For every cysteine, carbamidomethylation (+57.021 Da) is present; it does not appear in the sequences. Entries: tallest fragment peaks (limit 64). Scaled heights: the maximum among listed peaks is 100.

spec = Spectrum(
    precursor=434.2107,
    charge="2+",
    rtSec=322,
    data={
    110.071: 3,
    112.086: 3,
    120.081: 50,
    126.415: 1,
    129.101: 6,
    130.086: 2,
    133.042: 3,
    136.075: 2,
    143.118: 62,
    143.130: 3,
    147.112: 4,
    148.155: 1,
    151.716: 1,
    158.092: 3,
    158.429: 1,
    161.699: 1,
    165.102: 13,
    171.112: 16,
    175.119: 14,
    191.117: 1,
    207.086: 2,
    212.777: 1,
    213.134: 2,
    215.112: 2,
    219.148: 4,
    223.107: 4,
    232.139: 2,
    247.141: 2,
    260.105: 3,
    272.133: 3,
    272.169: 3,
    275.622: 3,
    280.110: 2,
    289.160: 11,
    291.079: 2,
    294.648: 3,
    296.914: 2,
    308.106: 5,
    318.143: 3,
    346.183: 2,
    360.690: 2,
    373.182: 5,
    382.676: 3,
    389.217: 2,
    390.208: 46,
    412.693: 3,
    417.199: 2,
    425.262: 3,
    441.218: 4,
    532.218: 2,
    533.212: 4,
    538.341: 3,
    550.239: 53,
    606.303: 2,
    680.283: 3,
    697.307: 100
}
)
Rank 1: AVFCTGGR
P(correct): 0.99
Close rivals: none
Molecular formula: C36H58N12O11S; Calculated monoisotopic mass: 866.4069 Da; Intensity explained: 81%; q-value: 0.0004; Precursor neutral mass: 866.407 Da
Peaks accounted for: y1 (175.119), y2 (232.139), y3 (289.160), y4 (390.208), y5 (550.239), y5++ (275.622), y6 (697.307), b2 (171.112), y1-NH3 (158.092), y2-NH3 (215.112), y3-NH3 (272.133), y4-NH3 (373.182), y5-NH3 (533.212), y6-NH3 (680.283), a2 (143.118), int. VF-CO (219.148), int. VF (247.141), int. FC-CO (280.110), int. FC (308.106), imm. R-NH3 (112.086), imm. F (120.081), imm. C(cam) (133.042)

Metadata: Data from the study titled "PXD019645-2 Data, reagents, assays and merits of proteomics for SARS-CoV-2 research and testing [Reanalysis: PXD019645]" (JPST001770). Proteolytic enzyme: trypsin. Mass spectrometer used: Orbitrap Fusion Lumos.